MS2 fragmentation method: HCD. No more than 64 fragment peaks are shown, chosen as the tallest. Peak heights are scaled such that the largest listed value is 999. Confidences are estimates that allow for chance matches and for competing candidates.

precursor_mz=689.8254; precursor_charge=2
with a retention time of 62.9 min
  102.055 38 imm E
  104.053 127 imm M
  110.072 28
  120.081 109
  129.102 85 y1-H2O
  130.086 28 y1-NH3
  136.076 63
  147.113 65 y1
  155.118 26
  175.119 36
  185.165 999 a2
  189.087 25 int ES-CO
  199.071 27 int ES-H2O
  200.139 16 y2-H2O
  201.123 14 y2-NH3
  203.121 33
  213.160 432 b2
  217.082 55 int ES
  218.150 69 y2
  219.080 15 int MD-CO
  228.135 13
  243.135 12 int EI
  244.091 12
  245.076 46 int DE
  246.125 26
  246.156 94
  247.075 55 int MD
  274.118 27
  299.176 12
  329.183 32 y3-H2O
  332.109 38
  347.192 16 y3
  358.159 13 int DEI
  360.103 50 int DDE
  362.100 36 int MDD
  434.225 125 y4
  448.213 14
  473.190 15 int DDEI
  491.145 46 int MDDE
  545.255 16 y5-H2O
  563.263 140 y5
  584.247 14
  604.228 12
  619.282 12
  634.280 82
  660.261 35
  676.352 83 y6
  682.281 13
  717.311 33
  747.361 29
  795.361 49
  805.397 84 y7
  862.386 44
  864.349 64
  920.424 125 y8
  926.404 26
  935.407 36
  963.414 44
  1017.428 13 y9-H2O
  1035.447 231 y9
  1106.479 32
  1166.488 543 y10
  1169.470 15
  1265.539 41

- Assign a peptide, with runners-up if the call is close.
  LVMDDEIESEAK - 99%

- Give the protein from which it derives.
  Nexilin (NEXN, Q0ZGT2), residues 227 to 238.

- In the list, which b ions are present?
  b2.